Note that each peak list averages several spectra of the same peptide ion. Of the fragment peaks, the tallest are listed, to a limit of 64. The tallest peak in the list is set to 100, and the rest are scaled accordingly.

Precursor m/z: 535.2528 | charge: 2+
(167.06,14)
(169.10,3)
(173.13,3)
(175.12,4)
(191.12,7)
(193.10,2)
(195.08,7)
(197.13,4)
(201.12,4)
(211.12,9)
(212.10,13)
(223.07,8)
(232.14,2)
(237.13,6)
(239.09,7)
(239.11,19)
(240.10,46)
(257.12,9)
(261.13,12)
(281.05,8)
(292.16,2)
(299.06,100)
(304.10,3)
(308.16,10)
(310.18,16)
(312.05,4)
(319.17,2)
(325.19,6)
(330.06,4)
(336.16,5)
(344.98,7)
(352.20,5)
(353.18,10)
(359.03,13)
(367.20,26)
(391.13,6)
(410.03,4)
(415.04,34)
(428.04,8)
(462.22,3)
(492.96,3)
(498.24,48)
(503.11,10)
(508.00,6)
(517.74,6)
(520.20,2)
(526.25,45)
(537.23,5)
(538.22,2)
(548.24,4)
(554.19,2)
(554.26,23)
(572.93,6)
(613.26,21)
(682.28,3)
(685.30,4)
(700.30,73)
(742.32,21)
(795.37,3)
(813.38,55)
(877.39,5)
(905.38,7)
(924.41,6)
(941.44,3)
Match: QQLSDMGYK
Confidence: 99%
Lower-ranked matches: none
Chemical formula: C45H72N12O16S | Theoretical neutral mass: 1068.4910 Da | Share of listed intensity explained: 57% | Source protein: Isocitrate lyase (aceA, P0A9G6)
Ion assignments: 310.18 = y2; 367.20 = y3; 498.24 = y4; 613.26 = y5; 700.30 = y6; 813.38 = y7; 941.44 = y8; 257.12 = b2; 292.16 = y2-H2O; 682.28 = y6-H2O; 795.37 = y7-H2O; 924.41 = y8-NH3; 462.22 = y8-H2O 2+; 239.11 = b2-H2O; 240.10 = b2-NH3; 352.20 = b3-H2O; 353.18 = b3-NH3; 554.26 = b5-H2O; 685.30 = b6-H2O; 742.32 = b7-H2O; 905.38 = b8-H2O; 526.25 = parent-H2O 2+; 173.13 = internal LS-CO; 201.12 = internal LS; 304.10 = internal DMG; 391.13 = internal SDMG

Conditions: The analysed material came from Escherichia coli. The technique used to fragment the peptides was HCD.